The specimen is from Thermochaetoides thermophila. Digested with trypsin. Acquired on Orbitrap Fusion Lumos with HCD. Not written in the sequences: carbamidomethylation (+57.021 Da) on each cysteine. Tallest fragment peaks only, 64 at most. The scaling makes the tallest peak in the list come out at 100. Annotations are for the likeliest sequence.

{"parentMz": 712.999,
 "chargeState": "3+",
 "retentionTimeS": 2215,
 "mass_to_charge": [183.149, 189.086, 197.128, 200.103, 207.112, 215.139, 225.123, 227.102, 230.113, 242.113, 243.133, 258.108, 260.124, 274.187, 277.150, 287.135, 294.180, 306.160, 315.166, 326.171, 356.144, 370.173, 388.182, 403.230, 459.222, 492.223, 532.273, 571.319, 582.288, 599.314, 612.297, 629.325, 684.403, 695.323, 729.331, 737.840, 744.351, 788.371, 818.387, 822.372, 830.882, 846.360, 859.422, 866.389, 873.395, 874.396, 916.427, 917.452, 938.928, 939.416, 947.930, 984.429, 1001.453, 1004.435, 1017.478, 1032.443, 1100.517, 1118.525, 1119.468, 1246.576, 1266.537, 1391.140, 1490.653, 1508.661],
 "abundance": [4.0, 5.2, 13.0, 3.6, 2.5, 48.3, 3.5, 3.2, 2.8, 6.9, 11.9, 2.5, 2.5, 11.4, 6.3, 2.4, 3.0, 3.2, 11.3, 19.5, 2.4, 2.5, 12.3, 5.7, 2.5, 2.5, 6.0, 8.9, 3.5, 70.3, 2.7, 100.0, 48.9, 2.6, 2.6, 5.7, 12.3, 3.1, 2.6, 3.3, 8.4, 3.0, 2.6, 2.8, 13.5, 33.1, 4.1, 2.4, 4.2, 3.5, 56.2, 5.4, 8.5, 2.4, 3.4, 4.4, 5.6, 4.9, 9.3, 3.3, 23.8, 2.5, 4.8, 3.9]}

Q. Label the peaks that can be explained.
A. a2 = 215.139, b2-H2O = 225.123, internal PE = 227.102, internal TQ = 230.113, b2 = 243.133, internal QE = 258.108, y2 = 274.187, y5-H2O++ = 306.160, y5++ = 315.166, internal PEE = 356.144, y3 = 403.230, b4-H2O = 459.222, y8-H2O++ = 492.223, y4 = 532.273, y5-NH3 = 612.297, y5 = 629.325, y12-NH3++ = 729.331, y12++ = 737.840, y6 = 744.351, y13-NH3++ = 822.372, y13++ = 830.882, y7 = 873.395, y14++ = 874.396, b7-H2O = 916.427, y15-H2O++ = 938.928, y15-NH3++ = 939.416, y15++ = 947.930, y8-NH3 = 984.429, y8 = 1001.453, b8-H2O = 1017.478, b9-H2O = 1118.525, b10-H2O = 1246.576, b12-H2O = 1490.653, b12 = 1508.661

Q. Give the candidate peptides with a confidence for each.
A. EIFSWRDTTQEDPEEVR
Posterior probability: 99%
Close rivals: none in contention

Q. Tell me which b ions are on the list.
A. b2 and b12.

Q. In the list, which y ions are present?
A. y2, y3, y4, y5, y6, y7, y8, y12, y13, y14 and y15.